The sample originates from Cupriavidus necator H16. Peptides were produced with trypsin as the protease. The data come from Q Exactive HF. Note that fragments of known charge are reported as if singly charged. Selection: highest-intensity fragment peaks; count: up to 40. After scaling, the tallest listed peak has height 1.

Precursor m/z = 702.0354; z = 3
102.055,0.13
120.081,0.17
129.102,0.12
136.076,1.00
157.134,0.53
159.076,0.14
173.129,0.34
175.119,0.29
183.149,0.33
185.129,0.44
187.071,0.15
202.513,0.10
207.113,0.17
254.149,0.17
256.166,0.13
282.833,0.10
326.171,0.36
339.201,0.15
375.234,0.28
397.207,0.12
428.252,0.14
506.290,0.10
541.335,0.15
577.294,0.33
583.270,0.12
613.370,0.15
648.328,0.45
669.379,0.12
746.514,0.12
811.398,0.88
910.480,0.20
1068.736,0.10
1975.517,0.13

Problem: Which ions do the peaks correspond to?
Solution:
175.119 → y1 +R
375.234 → y3 +LS
577.294 → y5 +SD
648.328 → y6 +A
811.398 → y7 +Y
185.129 → b2 +AL
256.166 → b3 +A
428.252 → b5 +TA
541.335 → b6 +L
339.201 → b4-H2O
157.134 → a2
159.076 → internal AS
187.071 → internal GE
326.171 → internal PID
397.207 → internal GEPI
102.055 → Imm-E
136.076 → Imm-Y

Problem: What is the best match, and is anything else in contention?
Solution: ALATALAGEPIDAVYASDLSR
Estimated probability: 0.99
Runners-up: none

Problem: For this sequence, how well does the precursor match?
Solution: We calculate m/z 702.0355, so the error is -0.2 ppm.